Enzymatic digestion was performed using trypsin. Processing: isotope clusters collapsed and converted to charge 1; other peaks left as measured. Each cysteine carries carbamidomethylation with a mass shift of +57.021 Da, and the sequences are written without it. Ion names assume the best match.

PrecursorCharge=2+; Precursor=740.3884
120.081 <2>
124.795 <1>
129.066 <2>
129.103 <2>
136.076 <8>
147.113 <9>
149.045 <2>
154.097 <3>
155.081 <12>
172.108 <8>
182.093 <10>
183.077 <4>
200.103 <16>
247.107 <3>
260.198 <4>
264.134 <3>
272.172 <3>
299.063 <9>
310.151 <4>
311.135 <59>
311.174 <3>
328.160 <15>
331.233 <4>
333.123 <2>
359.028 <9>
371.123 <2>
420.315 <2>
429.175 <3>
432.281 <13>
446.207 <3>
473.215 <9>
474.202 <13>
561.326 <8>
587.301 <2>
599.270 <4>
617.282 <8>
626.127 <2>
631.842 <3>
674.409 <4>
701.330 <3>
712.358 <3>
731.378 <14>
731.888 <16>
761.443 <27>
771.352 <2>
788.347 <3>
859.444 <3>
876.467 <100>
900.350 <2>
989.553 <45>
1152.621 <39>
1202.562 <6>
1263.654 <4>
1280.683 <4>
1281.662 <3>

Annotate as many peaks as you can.
y1-H2O	129.103
imm(Y)	136.076
y1	147.113
a2	172.108
b2-H2O	182.093
b2-NH3	183.077
b2	200.103
y2	260.198
b3-H2O	310.151
b3-NH3	311.135
b3	328.160
y3	331.233
y4	432.281
b4-H2O	473.215
b4-NH3	474.202
y5	561.326
y11-H2O++	631.842
y6	674.409
b6-H2O	701.330
prec-H2O++	731.378
y7	761.443
b7-H2O	788.347
y8-NH3	859.444
y8	876.467
y9	989.553
y10	1152.621
b11-H2O	1202.562
y11-NH3	1263.654
y11	1280.683

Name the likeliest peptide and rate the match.
  QAQYIN[Deamidated]SLETALK: secure, 99%

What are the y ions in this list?
y1, y2, y3, y4, y5, y6, y7, y8, y9, y10 and y11.

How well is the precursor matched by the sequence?
Calculation gives m/z 740.3881, hence an error of +0.4 ppm.

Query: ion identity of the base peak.
You are looking at y8 at m/z 876.467, which corresponds to the last 8 residues (NSLETALK), charge 1+.